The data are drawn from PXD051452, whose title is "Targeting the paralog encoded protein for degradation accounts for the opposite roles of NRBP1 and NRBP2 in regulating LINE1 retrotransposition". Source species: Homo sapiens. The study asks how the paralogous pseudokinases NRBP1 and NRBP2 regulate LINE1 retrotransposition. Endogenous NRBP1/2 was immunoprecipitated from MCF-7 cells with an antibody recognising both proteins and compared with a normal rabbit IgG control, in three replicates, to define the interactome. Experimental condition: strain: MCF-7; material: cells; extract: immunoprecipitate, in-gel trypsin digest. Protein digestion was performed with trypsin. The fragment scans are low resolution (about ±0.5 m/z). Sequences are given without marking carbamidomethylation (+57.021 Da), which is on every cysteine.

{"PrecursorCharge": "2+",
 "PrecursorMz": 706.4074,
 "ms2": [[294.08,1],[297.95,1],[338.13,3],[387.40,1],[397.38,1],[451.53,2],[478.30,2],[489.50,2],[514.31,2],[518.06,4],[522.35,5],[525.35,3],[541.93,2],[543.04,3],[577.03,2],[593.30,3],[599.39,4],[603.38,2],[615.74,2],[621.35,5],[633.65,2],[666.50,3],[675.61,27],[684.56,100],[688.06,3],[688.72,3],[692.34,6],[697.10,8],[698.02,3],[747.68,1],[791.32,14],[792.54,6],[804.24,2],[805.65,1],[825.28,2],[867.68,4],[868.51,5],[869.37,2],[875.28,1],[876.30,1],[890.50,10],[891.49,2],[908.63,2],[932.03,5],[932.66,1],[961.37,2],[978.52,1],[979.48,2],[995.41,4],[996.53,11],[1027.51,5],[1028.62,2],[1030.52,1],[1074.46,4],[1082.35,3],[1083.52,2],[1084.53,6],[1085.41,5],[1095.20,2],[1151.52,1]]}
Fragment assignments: 338.13 [y2], 514.31 [y8^2+], 522.35 [b5], 593.30 [a6], 599.39 [y10^2+], 621.35 [b6], 692.34 [y5], 791.32 [y6], 890.50 [y7], 891.49 [y7 M+1], 1027.51 [y8], 1028.62 [y8 M+1], 1074.46 [b10], 1084.53 [y9], 1085.41 [y9 M+1]
Match: [Delta:H(2)C(2)]-TSIGHVVQLLYR, 85%
Mods: an acetaldehyde adduct on the N-terminus
Mass error: +1.4 ppm
Intensity explained: 24%
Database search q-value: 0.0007
Order not fixed by the main ion series: T1-S2, Q8-L10, Y11-R12